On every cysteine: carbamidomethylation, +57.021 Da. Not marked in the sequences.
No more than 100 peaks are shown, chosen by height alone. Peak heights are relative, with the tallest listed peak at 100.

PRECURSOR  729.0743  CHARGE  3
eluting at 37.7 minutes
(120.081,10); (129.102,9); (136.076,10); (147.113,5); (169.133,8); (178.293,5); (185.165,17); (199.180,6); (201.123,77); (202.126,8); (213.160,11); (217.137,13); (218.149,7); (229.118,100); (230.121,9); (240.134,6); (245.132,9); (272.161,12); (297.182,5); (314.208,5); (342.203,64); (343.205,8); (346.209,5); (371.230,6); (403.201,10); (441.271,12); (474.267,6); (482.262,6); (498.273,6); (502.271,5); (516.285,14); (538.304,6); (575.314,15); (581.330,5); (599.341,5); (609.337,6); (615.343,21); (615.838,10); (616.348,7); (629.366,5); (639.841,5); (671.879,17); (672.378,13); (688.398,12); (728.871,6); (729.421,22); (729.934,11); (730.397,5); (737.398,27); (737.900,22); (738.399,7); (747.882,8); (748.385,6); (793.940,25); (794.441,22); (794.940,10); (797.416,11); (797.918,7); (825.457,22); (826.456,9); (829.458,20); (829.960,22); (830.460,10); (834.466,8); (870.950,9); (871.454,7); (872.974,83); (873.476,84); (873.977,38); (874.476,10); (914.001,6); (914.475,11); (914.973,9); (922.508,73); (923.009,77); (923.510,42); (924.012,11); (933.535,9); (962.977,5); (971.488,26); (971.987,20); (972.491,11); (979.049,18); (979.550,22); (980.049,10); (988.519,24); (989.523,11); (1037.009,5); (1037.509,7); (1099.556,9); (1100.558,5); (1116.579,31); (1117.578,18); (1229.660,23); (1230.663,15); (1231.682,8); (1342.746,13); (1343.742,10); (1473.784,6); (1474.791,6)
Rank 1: DLIVSALMLIQYHLTQQAK
Match probability: 0.99
Could also be: none close
Modified residues: none
Explained intensity: 83%
Cleavages seen: 17 of 18
Observed mass: 2184.201 Da
Residues the ladder does not order: D1-L2
Annotation:
m/z 229.118: b2
m/z 873.476: y15++ M+1
m/z 872.974: y15++
m/z 201.123: a2
m/z 923.009: y16++ M+1
m/z 922.508: y16++
m/z 342.203: b3
m/z 923.510: y16++ M+2
m/z 873.977: y15++ M+2
m/z 1116.579: y9
m/z 737.398: y12++
m/z 971.488: y8-NH3
m/z 793.940: y13++
m/z 988.519: y8
m/z 1229.660: y10
m/z 825.457: y7
m/z 979.550: y17++ M+1
m/z 794.441: y13++ M+1
m/z 829.960: y14++ M+1
m/z 737.900: y12++ M+1
m/z 615.343: y16+++
m/z 829.458: y14++
m/z 979.049: y17++
m/z 1117.578: y9 M+1
m/z 185.165: IV-CO internal
m/z 671.879: y11++
m/z 575.314: y5
m/z 1230.663: y10 M+1
m/z 217.137: LM-CO internal
m/z 672.378: y11++ M+1
m/z 1342.746: y11
m/z 688.398: y6
m/z 272.161: SAL internal
m/z 441.271: b4
m/z 989.523: y8 M+1
m/z 972.491: y8-NH3 M+1
m/z 924.012: y16++ M+3
m/z 213.160: IV internal
m/z 136.076: imm Y
m/z 980.049: y17++ M+2
m/z 403.201: SALM internal
m/z 1343.742: y11 M+1
m/z 830.460: y14++ M+2
m/z 874.476: y15++ M+3
m/z 794.940: y13++ M+2
m/z 826.456: y7 M+1
m/z 245.132: LM internal
m/z 1099.556: y9-NH3
m/z 129.102: y1-H2O
m/z 230.121: b2 M+1
m/z 343.205: b3 M+1
m/z 202.126: a2 M+1
m/z 738.399: y12++ M+2
m/z 218.149: y2
m/z 371.230: IVSA internal
m/z 1473.784: y12
m/z 1474.791: y12 M+1
m/z 474.267: y4
m/z 914.001: y16-NH3++
m/z 346.209: y3
m/z 147.113: y1
m/z 314.208: a3
m/z 1100.558: y9-NH3 M+1
m/z 581.330: b6-H2O
m/z 599.341: b6

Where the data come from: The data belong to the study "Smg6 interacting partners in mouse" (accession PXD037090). The sample was prepared from Mus musculus. Experimental condition: material: chromatoid body from testis; genotype: control (Smg6 floxed, Ngn3-Cre negative); extract: DDX4 immunoprecipitation (chromatoid body isolation). Proteolytic enzyme: trypsin. Which instrument and fragmentation? LTQ Orbitrap Elite and HCD.